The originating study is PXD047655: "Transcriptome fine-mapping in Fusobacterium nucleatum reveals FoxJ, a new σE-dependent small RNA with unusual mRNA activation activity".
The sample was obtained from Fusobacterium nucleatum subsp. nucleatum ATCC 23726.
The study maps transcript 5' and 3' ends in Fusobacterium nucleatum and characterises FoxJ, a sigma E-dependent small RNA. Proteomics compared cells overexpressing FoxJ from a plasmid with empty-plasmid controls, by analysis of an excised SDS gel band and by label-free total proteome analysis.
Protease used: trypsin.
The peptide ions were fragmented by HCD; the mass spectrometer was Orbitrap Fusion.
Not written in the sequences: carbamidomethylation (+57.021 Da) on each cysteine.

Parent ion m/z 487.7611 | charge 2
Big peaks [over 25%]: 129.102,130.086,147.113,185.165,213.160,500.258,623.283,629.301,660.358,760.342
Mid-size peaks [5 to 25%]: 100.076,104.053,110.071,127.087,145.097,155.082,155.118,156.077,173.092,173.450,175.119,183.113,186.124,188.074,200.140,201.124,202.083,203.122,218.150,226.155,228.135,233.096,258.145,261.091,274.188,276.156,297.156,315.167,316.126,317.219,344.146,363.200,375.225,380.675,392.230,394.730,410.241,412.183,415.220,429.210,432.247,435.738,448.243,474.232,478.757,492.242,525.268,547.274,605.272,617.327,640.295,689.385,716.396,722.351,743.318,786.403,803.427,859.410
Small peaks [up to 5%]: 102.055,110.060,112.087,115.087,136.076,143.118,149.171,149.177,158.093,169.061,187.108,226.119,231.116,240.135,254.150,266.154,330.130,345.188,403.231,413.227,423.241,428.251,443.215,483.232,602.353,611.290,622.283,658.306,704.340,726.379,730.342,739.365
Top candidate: EGKLDDVAK
Conf.: confident, 99%
Molecular formula: C41H71N11O16
Monoisotopic mass: 973.5080 Da
Mass error: -0.4 ppm
Matched intensity: 31%
Cleavages seen: 8 of 8
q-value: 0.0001
Protein: Uncharacterized protein (HMPREF0397_1545, D5REB0)
Organism: Fusobacterium nucleatum
Annotation: {"147.113": "y1", "218.150": "y2", "317.219": "y3", "432.247": "y4", "547.274": "y5", "660.358": "y6", "394.730": "y7++", "423.241": "y8++", "315.167": "b3", "428.251": "b4", "658.306": "b6", "129.102": "y1-H2O", "130.086": "y1-NH3", "200.140": "y2-H2O", "201.124": "y2-NH3", "415.220": "y4-NH3", "169.061": "b2-H2O", "297.156": "b3-H2O", "410.241": "b4-H2O", "525.268": "b5-H2O", "640.295": "b6-H2O", "739.365": "b7-H2O", "102.055": "a1", "478.757": "prec-H2O++", "330.130": "internal-DDV", "344.146": "internal-LDD", "443.215": "internal-LDDV"}
Probably co-isolated: IVMESTRH, charge 2, m/z 486.75; its peaks: y1 156.077, b2 213.160, y3 413.227, y4 500.258, y5 629.301, y6 760.342, y7 859.410